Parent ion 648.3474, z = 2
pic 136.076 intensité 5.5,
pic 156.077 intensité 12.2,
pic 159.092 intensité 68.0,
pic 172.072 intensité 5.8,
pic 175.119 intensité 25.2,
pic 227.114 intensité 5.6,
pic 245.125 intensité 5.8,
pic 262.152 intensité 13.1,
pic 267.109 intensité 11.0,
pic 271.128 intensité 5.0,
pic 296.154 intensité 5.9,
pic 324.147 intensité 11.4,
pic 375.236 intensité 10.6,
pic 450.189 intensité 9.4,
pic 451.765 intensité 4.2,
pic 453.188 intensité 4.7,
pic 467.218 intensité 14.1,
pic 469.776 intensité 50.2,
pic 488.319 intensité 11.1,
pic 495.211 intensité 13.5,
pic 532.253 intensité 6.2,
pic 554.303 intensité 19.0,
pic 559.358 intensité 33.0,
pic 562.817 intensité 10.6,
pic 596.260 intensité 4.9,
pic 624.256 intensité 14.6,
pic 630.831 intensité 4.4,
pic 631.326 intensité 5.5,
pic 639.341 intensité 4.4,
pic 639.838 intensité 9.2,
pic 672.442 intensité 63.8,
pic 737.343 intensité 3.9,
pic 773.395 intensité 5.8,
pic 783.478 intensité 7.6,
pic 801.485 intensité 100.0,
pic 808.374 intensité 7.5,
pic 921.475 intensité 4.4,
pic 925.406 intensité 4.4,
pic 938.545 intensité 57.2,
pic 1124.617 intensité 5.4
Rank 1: GNWHELAILSR (confidence 99%)
PTMs: none; Theoretical neutral mass: 1294.6782 Da; Precursor error: +1.6 ppm; Explained intensity: 89%; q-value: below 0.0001; Residues the ladder does not order: G1-N2
What each peak is:
pic 136.076 intensité 5.5 ?,
pic 156.077 intensité 12.2 ?,
pic 159.092 intensité 68.0 immonium W,
pic 172.072 intensité 5.8 b2,
pic 175.119 intensité 25.2 y1,
pic 227.114 intensité 5.6 ?,
pic 245.125 intensité 5.8 y2-NH3,
pic 262.152 intensité 13.1 y2,
pic 267.109 intensité 11.0 HE internal,
pic 271.128 intensité 5.0 ?,
pic 296.154 intensité 5.9 WH-CO internal,
pic 324.147 intensité 11.4 WH internal,
pic 375.236 intensité 10.6 y3,
pic 450.189 intensité 9.4 ?,
pic 451.765 intensité 4.2 ?,
pic 453.188 intensité 4.7 WHE internal,
pic 467.218 intensité 14.1 a4,
pic 469.776 intensité 50.2 y8++,
pic 488.319 intensité 11.1 y4,
pic 495.211 intensité 13.5 b4,
pic 532.253 intensité 6.2 ?,
pic 554.303 intensité 19.0 y9-NH3++,
pic 559.358 intensité 33.0 y5,
pic 562.817 intensité 10.6 y9++,
pic 596.260 intensité 4.9 a5,
pic 624.256 intensité 14.6 b5,
pic 630.831 intensité 4.4 ?,
pic 631.326 intensité 5.5 ?,
pic 639.341 intensité 4.4 precursor-H2O++,
pic 639.838 intensité 9.2 precursor-NH3++,
pic 672.442 intensité 63.8 y6,
pic 737.343 intensité 3.9 b6,
pic 773.395 intensité 5.8 ?,
pic 783.478 intensité 7.6 y7-H2O,
pic 801.485 intensité 100.0 y7,
pic 808.374 intensité 7.5 b7,
pic 921.475 intensité 4.4 ?,
pic 925.406 intensité 4.4 ?,
pic 938.545 intensité 57.2 y8,
pic 1124.617 intensité 5.4 y9

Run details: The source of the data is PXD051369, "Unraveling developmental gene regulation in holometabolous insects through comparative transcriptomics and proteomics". The sample was prepared from Bombyx mori. Conditions of this sample: material: whole animal; time: pupa, day 3 post-pupation; stage: pupa. Proteolytic enzyme: trypsin. Fragmentation was carried out by HCD, with Orbitrap Exploris 480 as the instrument.